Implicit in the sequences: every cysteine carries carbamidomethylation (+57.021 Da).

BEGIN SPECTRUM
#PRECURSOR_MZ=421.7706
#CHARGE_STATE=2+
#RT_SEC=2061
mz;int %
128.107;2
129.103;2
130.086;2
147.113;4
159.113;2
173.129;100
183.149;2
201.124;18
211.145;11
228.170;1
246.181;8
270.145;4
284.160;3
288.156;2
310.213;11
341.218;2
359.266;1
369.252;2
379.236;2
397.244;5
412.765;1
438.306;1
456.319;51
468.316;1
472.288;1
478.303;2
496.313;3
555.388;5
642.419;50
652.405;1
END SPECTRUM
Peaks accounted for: 173.129 a2 | 456.319 y4 | 642.419 y6 | 201.124 b2 | 211.145 PL internal | 310.213 VPL internal | 246.181 y2 | 397.244 LSVP internal | 555.388 y5 | 270.145 b3-H2O | 147.113 y1 | 284.160 SVP internal | 183.149 PL-CO internal | 129.103 y1-H2O | 288.156 b3 | 130.086 y1-NH3 | 369.252 y7-H2O++ | 228.170 y2-H2O | 412.765 precursor-H2O++ | 359.266 y3 | 438.306 y4-H2O
Suggested sequence: SLSVPLVK (near certain)
Elemental formula: C39H71N9O11
Calculated monoisotopic mass: 841.5273 Da
Precursor error: -0.8 ppm
Explained intensity: 95%
Measured neutral mass: 841.527 Da

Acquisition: Protease: trypsin. Which instrument and fragmentation? LTQ Orbitrap Elite and HCD.